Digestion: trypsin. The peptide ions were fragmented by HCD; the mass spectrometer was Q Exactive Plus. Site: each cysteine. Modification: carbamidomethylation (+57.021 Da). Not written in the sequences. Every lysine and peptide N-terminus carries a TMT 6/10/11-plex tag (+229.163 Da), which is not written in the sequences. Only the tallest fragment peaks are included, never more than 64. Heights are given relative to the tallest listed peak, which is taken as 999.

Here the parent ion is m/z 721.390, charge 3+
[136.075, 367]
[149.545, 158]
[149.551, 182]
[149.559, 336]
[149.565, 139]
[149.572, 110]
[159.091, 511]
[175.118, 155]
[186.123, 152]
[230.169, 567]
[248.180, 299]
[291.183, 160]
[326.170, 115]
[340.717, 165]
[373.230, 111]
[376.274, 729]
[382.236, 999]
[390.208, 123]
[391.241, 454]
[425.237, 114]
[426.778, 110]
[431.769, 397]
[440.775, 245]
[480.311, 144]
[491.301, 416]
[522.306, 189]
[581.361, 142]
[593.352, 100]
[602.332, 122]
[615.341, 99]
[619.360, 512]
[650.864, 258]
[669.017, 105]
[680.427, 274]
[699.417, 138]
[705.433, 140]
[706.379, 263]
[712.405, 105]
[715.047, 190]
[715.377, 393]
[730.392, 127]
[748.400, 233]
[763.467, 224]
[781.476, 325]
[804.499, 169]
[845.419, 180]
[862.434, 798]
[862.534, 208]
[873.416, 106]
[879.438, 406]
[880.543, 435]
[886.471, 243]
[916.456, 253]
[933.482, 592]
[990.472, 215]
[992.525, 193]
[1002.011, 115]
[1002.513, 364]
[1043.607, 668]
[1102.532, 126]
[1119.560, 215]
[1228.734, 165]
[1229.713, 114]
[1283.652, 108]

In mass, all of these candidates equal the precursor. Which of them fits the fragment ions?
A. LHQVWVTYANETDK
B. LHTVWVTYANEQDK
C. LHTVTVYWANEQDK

Select C (LHTVTVYWANEQDK). Match counts for b and y ions: 3 for A, 14 for B and 19 for C.

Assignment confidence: confident
Ion assignments: 382.236 -> b5-H2O++, 376.274 -> y1+, 1043.607 -> b7+, 933.482 -> y6+, 230.169 -> cleaved tag, 619.360 -> y3+, 159.091 -> W immonium, 391.241 -> b5++, 880.543 -> b6+, 491.301 -> y2+, 431.769 -> b6-H2O++, 136.075 -> Y immonium, 781.476 -> b5+, 680.427 -> b4+, 650.864 -> b9++, 916.456 -> y6-NH3+, 440.775 -> b6++, 748.400 -> y4+, 763.467 -> b5-H2O+, 1119.560 -> y7+, 862.534 -> b6-H2O+, 522.306 -> b7++, 845.419 -> y5-NH3+, 340.717 -> b4++, 291.183 -> b3++, 480.311 -> b2+, 581.361 -> b3+, 730.392 -> y4-H2O+, 1102.532 -> y7-NH3+, 602.332 -> y3-NH3+, 615.341 -> b8++